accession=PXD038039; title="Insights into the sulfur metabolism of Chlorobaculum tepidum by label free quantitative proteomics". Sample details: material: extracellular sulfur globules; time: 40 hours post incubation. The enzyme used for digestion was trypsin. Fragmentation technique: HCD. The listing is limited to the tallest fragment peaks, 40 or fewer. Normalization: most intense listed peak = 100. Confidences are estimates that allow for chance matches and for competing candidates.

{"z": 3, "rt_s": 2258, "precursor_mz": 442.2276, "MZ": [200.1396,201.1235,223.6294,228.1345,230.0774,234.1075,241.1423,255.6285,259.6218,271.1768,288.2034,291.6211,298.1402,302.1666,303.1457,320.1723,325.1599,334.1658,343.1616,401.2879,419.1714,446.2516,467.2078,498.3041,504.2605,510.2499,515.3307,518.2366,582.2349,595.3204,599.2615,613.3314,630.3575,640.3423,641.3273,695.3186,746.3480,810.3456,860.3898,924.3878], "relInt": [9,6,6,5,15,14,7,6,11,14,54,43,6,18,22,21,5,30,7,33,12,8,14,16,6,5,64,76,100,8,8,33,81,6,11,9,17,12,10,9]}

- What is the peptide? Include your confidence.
  YRM[Oxidation]DIDNLLR
Probability correct: 99%

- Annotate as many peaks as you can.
  200.1396 is internal NL-CO; 228.1345 is internal NL; 230.0774 is internal DN; 234.1075 is b3++; 271.1768 is y2-NH3; 288.2034 is y2; 291.6211 is b4++; 303.1457 is b2-NH3; 320.1723 is b2; 343.1616 is internal IDN; 401.2879 is y3; 419.1714 is internal RM[Oxidation]D; 467.2078 is b3; 498.3041 is y4-NH3; 515.3307 is y4; 518.2366 is b4-CH4SO; 582.2349 is b4; 613.3314 is y5-NH3; 630.3575 is y5; 695.3186 is b5; 746.3480 is b6-CH4SO; 810.3456 is b6; 860.3898 is b7-CH4SO; 924.3878 is b7

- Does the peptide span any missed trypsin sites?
  1: after R2.

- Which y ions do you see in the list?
  y2, y3, y4 and y5.